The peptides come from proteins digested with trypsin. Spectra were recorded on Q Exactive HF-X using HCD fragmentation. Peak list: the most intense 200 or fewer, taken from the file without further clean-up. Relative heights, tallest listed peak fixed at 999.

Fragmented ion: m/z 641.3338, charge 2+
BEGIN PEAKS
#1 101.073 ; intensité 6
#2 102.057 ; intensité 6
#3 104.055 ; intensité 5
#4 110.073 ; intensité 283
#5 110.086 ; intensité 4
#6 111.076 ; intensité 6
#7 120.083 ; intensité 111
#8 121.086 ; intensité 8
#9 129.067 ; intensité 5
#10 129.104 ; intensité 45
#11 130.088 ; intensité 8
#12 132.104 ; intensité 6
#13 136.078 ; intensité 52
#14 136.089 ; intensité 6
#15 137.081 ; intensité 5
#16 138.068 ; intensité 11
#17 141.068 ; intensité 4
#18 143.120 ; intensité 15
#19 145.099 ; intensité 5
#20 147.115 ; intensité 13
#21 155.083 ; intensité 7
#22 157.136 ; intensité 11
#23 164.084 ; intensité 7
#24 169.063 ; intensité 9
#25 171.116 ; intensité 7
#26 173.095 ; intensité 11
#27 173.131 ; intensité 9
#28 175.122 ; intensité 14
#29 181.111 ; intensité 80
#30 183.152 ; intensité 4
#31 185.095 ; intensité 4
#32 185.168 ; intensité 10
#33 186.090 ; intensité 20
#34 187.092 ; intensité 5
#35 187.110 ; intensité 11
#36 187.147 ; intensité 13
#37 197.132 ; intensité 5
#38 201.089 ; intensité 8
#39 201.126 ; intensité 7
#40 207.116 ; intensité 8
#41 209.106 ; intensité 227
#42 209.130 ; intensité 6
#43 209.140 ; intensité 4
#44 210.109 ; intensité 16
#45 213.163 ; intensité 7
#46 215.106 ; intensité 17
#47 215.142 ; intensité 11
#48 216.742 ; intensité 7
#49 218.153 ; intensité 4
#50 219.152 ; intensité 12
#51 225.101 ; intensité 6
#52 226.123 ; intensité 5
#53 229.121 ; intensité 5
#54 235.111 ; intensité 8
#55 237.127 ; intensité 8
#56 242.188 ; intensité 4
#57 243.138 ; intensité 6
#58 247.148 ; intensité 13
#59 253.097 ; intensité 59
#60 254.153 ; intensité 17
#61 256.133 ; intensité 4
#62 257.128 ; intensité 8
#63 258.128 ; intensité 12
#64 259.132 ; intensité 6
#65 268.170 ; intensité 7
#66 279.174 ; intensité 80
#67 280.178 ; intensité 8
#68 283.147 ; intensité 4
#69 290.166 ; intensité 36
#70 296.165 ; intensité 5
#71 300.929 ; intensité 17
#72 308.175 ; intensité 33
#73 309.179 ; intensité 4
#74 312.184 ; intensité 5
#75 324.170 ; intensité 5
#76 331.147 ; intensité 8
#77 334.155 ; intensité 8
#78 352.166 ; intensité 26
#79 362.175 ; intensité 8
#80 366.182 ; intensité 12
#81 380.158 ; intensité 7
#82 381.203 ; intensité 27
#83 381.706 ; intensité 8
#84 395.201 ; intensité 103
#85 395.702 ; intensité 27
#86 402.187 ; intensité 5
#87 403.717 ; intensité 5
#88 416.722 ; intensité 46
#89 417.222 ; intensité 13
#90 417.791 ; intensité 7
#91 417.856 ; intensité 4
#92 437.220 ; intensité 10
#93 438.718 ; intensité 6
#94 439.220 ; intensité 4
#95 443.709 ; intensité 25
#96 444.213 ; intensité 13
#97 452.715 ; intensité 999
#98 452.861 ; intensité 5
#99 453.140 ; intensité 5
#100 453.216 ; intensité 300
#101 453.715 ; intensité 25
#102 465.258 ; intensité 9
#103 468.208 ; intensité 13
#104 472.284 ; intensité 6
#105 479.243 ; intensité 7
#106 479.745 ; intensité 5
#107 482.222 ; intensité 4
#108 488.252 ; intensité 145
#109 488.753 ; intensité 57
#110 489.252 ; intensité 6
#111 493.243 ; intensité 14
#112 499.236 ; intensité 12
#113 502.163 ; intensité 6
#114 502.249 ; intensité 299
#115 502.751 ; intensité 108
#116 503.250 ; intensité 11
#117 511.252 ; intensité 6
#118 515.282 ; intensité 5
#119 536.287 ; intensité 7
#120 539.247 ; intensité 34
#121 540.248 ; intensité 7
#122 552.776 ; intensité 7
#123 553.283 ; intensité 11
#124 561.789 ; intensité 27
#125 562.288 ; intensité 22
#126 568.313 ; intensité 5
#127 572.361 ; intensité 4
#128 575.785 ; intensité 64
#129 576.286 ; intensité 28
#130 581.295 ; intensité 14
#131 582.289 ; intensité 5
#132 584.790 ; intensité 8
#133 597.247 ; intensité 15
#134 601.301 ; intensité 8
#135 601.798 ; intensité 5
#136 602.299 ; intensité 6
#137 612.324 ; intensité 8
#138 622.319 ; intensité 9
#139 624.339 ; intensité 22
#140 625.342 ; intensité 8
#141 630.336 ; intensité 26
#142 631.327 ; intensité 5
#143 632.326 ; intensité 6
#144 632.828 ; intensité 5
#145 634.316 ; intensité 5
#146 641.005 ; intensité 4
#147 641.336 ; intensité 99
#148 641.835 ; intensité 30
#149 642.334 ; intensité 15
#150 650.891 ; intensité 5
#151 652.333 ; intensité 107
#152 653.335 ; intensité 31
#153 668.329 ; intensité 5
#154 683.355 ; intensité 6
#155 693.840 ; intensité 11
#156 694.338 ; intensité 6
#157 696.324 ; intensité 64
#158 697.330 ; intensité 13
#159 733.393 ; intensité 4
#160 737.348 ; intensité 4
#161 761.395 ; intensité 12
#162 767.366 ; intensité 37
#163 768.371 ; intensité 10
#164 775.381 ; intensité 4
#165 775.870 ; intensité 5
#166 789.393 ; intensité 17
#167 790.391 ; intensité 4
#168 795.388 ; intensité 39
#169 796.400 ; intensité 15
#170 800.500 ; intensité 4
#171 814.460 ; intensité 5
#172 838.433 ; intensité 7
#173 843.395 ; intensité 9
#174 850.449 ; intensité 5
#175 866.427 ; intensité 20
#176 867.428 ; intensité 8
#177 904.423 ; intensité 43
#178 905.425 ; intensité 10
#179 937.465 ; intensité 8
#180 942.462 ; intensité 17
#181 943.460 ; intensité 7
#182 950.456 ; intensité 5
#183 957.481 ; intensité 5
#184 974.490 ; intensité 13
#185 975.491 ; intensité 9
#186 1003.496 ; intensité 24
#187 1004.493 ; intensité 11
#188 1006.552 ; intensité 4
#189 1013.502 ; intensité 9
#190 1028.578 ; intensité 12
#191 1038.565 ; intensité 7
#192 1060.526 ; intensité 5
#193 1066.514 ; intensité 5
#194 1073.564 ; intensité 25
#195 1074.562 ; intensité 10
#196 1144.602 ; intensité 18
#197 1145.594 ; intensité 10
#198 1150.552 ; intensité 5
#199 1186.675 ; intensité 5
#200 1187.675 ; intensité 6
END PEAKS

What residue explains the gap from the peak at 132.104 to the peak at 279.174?
That is a gap of 147.070, so it matches phenylalanine (F) (residue mass 147.068).

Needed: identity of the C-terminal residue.
It is leucine or isoleucine (L/I).

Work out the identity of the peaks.
132.104: y1; 279.174: y2; 630.336: y5; 814.460: y7; 974.490: y8; 1073.564: y9; 1144.602: y10; 209.106: b2; 308.175: b3; 468.208: b4; 539.247: b5; 652.333: b6; 789.393: b7; 395.201: b7^2; 904.423: b8; 452.715: b8^2; 1003.496: b9; 502.249: b9^2; 575.785: b10^2; 612.324: y5-18; 290.166: b3-18; 634.316: b6-18; 443.709: b8-18^2; 493.243: b9-18^2; 181.111: a2; 511.252: a5; 624.339: a6; 761.395: a7; 975.491: a9; 632.326: p-18^2; 641.336: p^2; 143.120: internal AV-28; 171.116: internal AV; 187.110: internal DV-28; 215.106: internal DV; 219.152: internal VF-28; 225.101: internal HD-28; 247.148: internal VF; 253.097: internal HD; 331.147: internal AVC[Carbamidomethyl]; 352.166: internal HDV; 362.175: internal DVF; 366.182: internal LHD; 402.187: internal AVC[Carbamidomethyl]A; 437.220: internal ALHD; 482.222: internal C[Carbamidomethyl]ALH; 499.236: internal HDVF; 110.073: Imm-H; 120.083: Imm-F; 111.076: Imm-H 13C; 121.086: Imm-F 13C; 210.109: b2 13C; 280.178: y2 13C; 309.179: b3 13C; 395.702: b7^2 13C; 444.213: b8-18^2 13C; 453.216: b8^2 13C; 453.715: b8^2 13C2; 502.751: b9^2 13C; 503.250: b9^2 13C2; 540.248: b5 13C; 576.286: b10^2 13C; 625.342: a6 13C; 632.828: p-18^2 13C; 641.835: p^2 13C; 642.334: p^2 13C2; 653.335: b6 13C; 790.391: b7 13C; 905.425: b8 13C; 1004.493: b9 13C; 1074.562: y9 13C

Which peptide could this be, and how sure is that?
1. HAVC[Carbamidomethyl]ALHDVFL (confident, 99%)

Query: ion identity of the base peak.
The peak at m/z 452.715 is the ion b8^2, which here means the first 8 residues (HAVCALHD), charge 2+.

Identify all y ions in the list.
y1, y2, y5, y7, y8, y9 and y10.